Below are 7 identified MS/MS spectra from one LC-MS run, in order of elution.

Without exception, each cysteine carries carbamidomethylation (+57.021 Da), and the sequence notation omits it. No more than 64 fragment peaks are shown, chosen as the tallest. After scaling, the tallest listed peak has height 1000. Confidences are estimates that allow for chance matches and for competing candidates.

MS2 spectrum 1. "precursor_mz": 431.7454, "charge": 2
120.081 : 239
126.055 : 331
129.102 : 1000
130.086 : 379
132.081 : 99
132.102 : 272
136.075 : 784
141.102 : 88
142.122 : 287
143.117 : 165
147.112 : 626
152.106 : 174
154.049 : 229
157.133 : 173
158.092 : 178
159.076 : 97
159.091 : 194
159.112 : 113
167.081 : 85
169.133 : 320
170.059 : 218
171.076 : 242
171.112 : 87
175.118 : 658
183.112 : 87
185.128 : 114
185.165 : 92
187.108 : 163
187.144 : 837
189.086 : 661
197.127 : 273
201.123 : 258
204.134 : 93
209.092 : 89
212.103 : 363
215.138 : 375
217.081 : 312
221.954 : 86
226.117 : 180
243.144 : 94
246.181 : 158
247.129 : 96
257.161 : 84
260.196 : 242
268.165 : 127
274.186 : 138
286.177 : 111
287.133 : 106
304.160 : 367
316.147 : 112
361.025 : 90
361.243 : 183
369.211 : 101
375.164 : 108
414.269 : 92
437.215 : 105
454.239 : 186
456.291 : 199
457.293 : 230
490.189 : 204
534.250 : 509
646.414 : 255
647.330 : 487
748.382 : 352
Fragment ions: 129.10 = y1-H2O, 130.09 = y1-NH3, 147.11 = y1, 189.09 = a2, 217.08 = b2, 260.20 = y2, 361.24 = y3, 414.27 = y4-H2O, 646.41 = y6
Best hit: SETIATLK (0.95)

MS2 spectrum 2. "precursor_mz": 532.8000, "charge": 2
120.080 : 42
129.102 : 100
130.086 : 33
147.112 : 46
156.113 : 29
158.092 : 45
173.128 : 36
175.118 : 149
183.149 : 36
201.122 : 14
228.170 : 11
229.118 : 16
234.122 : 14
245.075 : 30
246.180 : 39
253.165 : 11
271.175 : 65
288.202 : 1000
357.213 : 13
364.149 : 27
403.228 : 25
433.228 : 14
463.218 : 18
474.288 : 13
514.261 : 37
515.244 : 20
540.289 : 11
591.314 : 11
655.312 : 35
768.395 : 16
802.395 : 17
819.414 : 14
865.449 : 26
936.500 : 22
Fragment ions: 120.08 = immonium F, 129.10 = y1-H2O, 130.09 = y1-NH3, 147.11 = y1, 228.17 = y2-H2O, 246.18 = y2, 357.21 = y3-H2O, 474.29 = y4, 591.31 = b5, 802.40 = b7-NH3, 819.41 = b7, 936.50 = y8
Best hit: KSEFVVEVK (0.90)

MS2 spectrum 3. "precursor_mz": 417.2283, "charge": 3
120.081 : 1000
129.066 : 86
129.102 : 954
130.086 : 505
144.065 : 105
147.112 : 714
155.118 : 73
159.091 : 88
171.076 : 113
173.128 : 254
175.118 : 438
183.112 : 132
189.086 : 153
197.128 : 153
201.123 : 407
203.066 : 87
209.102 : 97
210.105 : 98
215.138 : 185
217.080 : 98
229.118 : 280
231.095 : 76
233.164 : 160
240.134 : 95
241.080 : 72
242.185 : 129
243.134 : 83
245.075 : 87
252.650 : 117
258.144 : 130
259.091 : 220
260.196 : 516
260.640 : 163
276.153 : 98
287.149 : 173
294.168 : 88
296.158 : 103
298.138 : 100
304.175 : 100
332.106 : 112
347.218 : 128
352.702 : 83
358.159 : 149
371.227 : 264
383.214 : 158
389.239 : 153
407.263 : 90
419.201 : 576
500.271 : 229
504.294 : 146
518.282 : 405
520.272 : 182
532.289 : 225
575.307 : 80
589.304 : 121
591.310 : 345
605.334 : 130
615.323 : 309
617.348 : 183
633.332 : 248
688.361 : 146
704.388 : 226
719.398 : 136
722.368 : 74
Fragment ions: 120.08 = immonium F, 129.10 = y1-H2O, 130.09 = y1-NH3, 147.11 = y1, 173.13 = internal TV-CO, 183.11 = internal TV-H2O, 197.13 = internal LT-H2O, 201.12 = internal TV, 210.11 = b3++, 215.14 = internal LT, 229.12 = internal DL, 231.10 = internal EE-CO, 241.08 = internal EE-H2O, 242.19 = y2-H2O, 243.13 = internal EL, 259.09 = internal EE, 260.20 = y2, 287.15 = b2-NH3, 304.18 = b2, 358.16 = internal VEE, 371.23 = y3-H2O, 389.24 = y3, 419.20 = b3, 500.27 = y4-H2O, 504.29 = a4, 518.28 = y4, 532.29 = b4, 605.33 = a5, 615.32 = b5-H2O, 617.35 = y5, 633.33 = b5
Best hit: FRDLTVEELK (0.99)

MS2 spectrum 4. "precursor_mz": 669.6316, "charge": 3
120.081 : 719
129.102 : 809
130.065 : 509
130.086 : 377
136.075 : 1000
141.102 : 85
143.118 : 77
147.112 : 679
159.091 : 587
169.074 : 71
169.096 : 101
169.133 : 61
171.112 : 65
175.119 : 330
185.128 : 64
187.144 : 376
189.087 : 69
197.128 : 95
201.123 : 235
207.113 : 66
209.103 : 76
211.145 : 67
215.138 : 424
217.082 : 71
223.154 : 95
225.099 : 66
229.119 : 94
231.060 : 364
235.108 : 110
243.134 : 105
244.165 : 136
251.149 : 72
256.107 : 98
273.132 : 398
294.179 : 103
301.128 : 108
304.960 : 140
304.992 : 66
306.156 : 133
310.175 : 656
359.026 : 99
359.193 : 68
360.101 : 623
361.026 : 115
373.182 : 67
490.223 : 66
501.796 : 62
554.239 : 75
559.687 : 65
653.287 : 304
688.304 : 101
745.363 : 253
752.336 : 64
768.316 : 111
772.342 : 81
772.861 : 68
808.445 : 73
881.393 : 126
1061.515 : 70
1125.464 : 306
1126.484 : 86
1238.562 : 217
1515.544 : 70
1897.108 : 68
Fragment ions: 136.08 = immonium Y, 159.09 = immonium W, 175.12 = y1, 273.13 = a2, 301.13 = b2, 306.16 = internal PAH, 490.22 = y4, 554.24 = y9-H2O++, 653.29 = y5, 688.30 = y11++, 768.32 = y6, 772.34 = y13++, 881.39 = y7, 1125.46 = y9, 1126.48 = b9, 1238.56 = y10
Best hit: NWYPAHIEDIDYEEGR (0.99)

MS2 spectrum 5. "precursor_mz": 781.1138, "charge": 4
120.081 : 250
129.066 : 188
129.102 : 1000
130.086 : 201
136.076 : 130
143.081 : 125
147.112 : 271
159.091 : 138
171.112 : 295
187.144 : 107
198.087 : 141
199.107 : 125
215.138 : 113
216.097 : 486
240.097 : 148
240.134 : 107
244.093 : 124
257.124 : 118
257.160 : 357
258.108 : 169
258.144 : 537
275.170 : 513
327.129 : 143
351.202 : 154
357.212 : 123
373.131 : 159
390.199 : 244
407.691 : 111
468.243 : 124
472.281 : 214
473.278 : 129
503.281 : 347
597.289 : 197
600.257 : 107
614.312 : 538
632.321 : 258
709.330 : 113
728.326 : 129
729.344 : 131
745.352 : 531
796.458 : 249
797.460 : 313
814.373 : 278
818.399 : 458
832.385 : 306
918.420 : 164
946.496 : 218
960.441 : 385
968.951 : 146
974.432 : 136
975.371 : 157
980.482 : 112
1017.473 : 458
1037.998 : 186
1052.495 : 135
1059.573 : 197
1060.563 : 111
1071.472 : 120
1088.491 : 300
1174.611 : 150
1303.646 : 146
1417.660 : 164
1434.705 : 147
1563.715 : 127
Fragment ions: 129.10 = y1-H2O, 130.09 = y1-NH3, 147.11 = y1, 159.09 = immonium W, 171.11 = internal PT-CO, 198.09 = internal SQ-H2O, 199.11 = internal PT, 216.10 = internal SQ, 240.10 = internal EQ-H2O, 244.09 = internal DQ, 257.12 = internal QQ, 257.16 = y2-H2O, 258.11 = internal EQ, 258.14 = y2-NH3, 275.17 = y2, 357.21 = b3, 373.13 = internal DEQ, 390.20 = y3, 407.69 = b7-H2O++, 468.24 = b4-H2O, 503.28 = y4, 597.29 = b5-NH3, 600.26 = internal PTGSQE, 614.31 = b5, 632.32 = y5, 709.33 = y11-NH3++, 728.33 = b6-NH3, 745.35 = b6, 814.37 = b7-H2O, 818.40 = y6, 832.39 = b7, 918.42 = y15++, 946.50 = y7, 960.44 = b8, 968.95 = y16++, 974.43 = b17++, 1017.47 = y17++, 1059.57 = y8, 1071.47 = b9-NH3, 1088.49 = b9, 1174.61 = y9, 1303.65 = y10, 1417.66 = y11-NH3, 1434.71 = y11, 1563.72 = y12
Best hit: KLDEQMSQQPTGSQEMEDLKWELDQK (0.99)

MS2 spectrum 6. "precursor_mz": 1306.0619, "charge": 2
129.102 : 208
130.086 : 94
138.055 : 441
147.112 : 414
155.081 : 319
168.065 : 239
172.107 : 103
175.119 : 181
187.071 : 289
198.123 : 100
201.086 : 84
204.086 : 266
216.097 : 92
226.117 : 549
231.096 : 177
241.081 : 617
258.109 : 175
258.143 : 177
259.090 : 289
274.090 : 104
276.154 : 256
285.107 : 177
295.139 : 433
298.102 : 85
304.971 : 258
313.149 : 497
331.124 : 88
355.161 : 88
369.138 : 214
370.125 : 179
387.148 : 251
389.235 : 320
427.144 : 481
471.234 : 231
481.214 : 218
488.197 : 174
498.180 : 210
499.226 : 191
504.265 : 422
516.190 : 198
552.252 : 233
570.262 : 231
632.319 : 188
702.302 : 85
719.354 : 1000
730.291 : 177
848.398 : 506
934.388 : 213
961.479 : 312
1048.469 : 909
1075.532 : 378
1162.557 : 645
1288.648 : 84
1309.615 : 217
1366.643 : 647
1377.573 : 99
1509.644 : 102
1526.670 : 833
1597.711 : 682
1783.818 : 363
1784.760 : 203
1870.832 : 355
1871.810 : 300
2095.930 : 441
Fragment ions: 129.10 = y1-H2O, 130.09 = y1-NH3, 147.11 = y1, 155.08 = internal PG, 187.07 = internal EG, 216.10 = internal SQ, 226.12 = internal GAP, 231.10 = a2, 241.08 = b2-H2O, 258.11 = internal EGA, 258.14 = y2-H2O, 259.09 = b2, 276.15 = y2, 313.15 = internal PGAS, 331.12 = internal SQD, 355.16 = internal EGAP, 370.13 = b3-H2O, 387.15 = internal EEGA, 389.24 = y3, 427.14 = b4-H2O, 488.20 = a5, 498.18 = b5-H2O, 499.23 = internal PGASW, 504.27 = y4, 516.19 = b5, 570.26 = internal PGASWA, 632.32 = y5, 719.35 = y6, 848.40 = y7, 961.48 = y8, 1048.47 = y19++, 1075.53 = y9, 1162.56 = y10, 1309.62 = y11, 1366.64 = y12, 1509.64 = y13-NH3, 1526.67 = y13, 1597.71 = y14, 1870.83 = y16, 2095.93 = y19
Best hit: EEEGAPGASWACGFSNLESQDLEK (0.99)

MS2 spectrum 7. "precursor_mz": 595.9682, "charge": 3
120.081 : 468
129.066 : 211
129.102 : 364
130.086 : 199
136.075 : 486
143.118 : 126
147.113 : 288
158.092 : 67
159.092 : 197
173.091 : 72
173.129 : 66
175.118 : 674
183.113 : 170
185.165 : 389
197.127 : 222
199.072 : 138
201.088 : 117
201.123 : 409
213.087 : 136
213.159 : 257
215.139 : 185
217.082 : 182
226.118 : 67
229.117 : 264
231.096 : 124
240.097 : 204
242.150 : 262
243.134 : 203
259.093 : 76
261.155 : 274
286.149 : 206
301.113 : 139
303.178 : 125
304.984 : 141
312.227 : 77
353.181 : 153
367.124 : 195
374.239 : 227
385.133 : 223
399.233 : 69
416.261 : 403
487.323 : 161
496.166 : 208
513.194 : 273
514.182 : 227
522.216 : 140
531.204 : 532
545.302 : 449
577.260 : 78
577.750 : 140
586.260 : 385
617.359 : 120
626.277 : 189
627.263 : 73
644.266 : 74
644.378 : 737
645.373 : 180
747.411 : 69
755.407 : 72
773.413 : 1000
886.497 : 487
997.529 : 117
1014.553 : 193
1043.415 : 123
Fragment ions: 158.09 = a2, 175.12 = y1, 199.07 = internal DT-H2O, 201.12 = internal EV-CO, 213.09 = internal TE-H2O, 215.14 = internal EL-CO, 217.08 = internal DT, 229.12 = internal EV, 231.10 = internal TE, 242.15 = internal LQ, 243.13 = internal EL, 286.15 = y2-NH3, 301.11 = b3, 303.18 = y2, 385.13 = b4-NH3, 399.23 = y3-NH3, 416.26 = y3, 513.19 = b5-H2O, 514.18 = b5-NH3, 531.20 = b5, 545.30 = y4, 626.28 = b6-H2O, 627.26 = b6-NH3, 644.38 = y5, 755.41 = y6-H2O, 773.41 = y6, 886.50 = y7, 997.53 = y8-NH3, 1014.55 = y8
Best hit: QGDTELQQLEVELQR (0.99)

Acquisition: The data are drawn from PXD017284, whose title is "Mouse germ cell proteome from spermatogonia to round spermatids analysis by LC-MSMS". This sample is of Mus musculus origin. Sample conditions: material: male germ cells; fraction: fraction 1. The protein sample was treated with trypsin for digestion. Fragmentation by HCD; spectra measured on Q Exactive HF.